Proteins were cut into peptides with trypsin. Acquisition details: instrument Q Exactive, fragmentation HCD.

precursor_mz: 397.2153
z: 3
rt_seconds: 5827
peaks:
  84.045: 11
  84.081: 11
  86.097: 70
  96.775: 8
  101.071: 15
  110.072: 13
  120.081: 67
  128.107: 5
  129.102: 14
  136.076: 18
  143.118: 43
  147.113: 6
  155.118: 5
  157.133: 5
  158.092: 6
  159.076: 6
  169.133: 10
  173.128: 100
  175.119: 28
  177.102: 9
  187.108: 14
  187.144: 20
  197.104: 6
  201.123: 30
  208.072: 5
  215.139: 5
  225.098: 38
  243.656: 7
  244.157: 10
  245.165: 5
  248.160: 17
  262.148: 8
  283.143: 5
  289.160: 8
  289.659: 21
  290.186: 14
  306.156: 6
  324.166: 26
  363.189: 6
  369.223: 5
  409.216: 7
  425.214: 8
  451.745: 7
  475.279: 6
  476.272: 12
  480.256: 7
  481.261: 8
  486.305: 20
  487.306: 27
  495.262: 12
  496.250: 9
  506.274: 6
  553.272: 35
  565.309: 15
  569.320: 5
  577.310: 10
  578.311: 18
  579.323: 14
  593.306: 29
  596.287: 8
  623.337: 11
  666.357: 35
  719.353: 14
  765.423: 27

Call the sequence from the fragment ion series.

The 3+ precursor ion, m/z 397.2153, has neutral mass 1188.624 Da.

y ladder, read from the C-terminal end, beginning with water plus a proton (19.018):
y1 175.119: +156.101 = R
y2 262.148: +87.029 = S
y3 409.216: +147.068 = F
y4 496.250: +87.034 = S
y5 553.272: +57.022 = G
y6 666.357: +113.085 = L/I
y7 765.423: +99.066 = V
Gap from the last y ion to MH+: 424.21 = a stretch of undetermined residues

We read the b series from the N-terminus, starting from a proton (1.007):
b2 201.123: +200.116 = possibly L/I + S, or T + V (order not shown)
b4 425.214: +224.091 = possibly H + S (order not shown)

Putting the steps together: <200.116><224.091>VLGSFSR. This is not a full sequence. Mass does not tell L from I, so L stands for either.

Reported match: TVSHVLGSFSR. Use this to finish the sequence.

200.116 Da is TV, whose residues add up to 200.116.
224.091 Da is SH, whose residues add up to 224.091.
Calculated mass 1188.625 Da; observed 1188.624 Da.

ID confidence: confident, 99%
Peaks accounted for:
86.097	immonium L/I
110.072	immonium H
120.081	immonium F
158.092	y1-NH3
173.128	a2
175.119	y1
187.108	VS internal
197.104	SH-CO internal
201.123	b2
225.098	SH internal
262.148	y2
306.156	VSH-H2O internal
324.166	VSH internal
409.216	y3
425.214	b4
451.745	y8²⁺
495.262	y9²⁺
496.250	y4
506.274	b5-H2O
553.272	y5
666.357	y6
765.423	y7